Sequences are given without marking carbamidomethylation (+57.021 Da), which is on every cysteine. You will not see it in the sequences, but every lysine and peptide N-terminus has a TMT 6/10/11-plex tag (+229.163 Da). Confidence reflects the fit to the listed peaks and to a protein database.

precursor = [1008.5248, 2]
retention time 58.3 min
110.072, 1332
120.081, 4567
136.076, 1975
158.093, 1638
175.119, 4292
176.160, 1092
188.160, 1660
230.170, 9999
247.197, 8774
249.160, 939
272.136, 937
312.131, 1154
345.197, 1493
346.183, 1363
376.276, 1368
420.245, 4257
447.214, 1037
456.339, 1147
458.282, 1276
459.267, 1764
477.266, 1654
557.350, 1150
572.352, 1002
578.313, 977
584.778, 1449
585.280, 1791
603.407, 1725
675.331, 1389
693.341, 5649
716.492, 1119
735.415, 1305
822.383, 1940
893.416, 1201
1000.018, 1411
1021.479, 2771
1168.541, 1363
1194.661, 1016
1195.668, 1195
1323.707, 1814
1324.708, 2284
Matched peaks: imm(F) at 120.081; imm(Y) at 136.076; y1-NH3 at 158.093; y1 at 175.119; whole tag at 230.170; y2-NH3 at 272.136; y3 at 346.183; b1 at 420.245; y4 at 459.267; b2 at 477.266; y5 at 572.352; b3 at 578.313; b4-H2O at 675.331; b4 at 693.341; y6 at 735.415; b5 at 822.383; b6 at 893.416; parent-NH3++ at 1000.018; b7 at 1021.479; b8 at 1168.541; y10 at 1194.661; y10 isotope at 1195.668; y11 at 1323.707; y11 isotope at 1324.708
Plausible peptides:
1) W[Trp->Kynurenin]GTDEAQFIYILGNR (0.90)
Modified residues: oxidation to kynurenine on W1
Chemical formula: C89[13C]4H139N22[15N]O27
Precursor mass error: +1.7 ppm
Explained intensity: 67%
Bond coverage: 13 of 14
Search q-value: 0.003
Measured neutral mass: 2015.035 Da
Order taken from the database: G13-N14

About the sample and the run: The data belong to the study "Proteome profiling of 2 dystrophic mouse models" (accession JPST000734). The sample analysed here came from Mus musculus. The sample: strain: C57BL/6 background; material: tibialis anterior muscle; health: mixed: healthy and Duchenne muscular dystrophy models; time: 16 weeks of age; multiplexed genotypes: wild type, mdx, mdx52 (3 mice each); fraction: IEF fraction 36. The digestion used trypsin. Acquired on Q Exactive with HCD.